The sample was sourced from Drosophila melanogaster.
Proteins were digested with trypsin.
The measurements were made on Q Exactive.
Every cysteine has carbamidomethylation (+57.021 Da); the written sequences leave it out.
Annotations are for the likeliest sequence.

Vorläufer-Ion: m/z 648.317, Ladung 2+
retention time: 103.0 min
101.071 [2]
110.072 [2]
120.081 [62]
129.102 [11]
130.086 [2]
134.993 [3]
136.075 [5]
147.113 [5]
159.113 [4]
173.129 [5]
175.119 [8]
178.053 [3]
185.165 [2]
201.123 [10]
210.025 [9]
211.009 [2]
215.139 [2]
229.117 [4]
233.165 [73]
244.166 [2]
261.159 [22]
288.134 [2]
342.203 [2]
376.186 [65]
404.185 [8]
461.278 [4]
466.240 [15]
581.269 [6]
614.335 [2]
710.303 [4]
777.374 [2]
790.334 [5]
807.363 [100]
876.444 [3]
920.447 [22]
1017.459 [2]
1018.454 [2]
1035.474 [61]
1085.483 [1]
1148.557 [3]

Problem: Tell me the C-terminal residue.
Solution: It is arginine (R).

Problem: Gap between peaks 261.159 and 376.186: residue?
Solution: The residue matching the gap of 115.027 is aspartate (D), residue mass 115.027.

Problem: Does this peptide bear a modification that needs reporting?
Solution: Nope.

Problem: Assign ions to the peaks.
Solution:
- 175.119: y(1)
- 466.240: y(3)
- 581.269: y(4)
- 710.303: y(5)
- 807.363: y(6)
- 404.185: y(6)++
- 920.447: y(7)
- 1035.474: y(8)
- 1148.557: y(9)
- 261.159: b(2)
- 376.186: b(3)
- 790.334: y(6)-NH3
- 1017.459: y(8)-H2O
- 1018.454: y(8)-NH3
- 233.165: a(2)
- 201.123: internal ID-CO
- 229.117: internal ID
- 342.203: internal IDL
- 101.071: immonium Q
- 120.081: immonium F
- 136.075: immonium Y

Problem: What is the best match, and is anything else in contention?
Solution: FIDLPEDQYR [0.99]